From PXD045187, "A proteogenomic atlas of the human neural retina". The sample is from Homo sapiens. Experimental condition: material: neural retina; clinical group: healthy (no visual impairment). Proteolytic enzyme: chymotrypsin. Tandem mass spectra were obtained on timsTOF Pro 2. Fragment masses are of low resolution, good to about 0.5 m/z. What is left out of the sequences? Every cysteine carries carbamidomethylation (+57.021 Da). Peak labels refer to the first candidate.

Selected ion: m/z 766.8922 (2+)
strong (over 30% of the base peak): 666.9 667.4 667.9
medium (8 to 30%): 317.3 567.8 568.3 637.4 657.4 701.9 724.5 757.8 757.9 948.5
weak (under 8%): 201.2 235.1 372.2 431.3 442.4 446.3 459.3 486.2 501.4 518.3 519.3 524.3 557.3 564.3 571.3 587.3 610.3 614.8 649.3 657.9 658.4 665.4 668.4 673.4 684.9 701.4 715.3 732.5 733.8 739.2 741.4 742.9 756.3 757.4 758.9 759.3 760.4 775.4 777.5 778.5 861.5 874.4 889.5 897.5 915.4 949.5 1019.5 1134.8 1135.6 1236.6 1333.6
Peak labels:
666.9 → y13²⁺
567.8 → y11²⁺
317.3 → y3
757.8 → parent-H2O²⁺
948.5 → y9
431.3 → y8²⁺
1019.5 → y10
446.3 → y4
759.3 → b8
861.5 → y8
486.2 → a5
949.5 → y9 M+1
757.4 → y7-NH3
741.4 → b8-H2O
201.2 → b2
557.3 → a6
756.3 → y7-H2O
Best hit: SIPTDASSEKAEKGL
Confidence: 99%
Chemical formula: C64H109N17O26; Monoisotopic mass: 1531.7730 Da; Bonds covered: 8 of 14; Observed mass: 1531.770 Da; Order taken from the database: S1-I2, P3-T4, E9-A11, K13-L15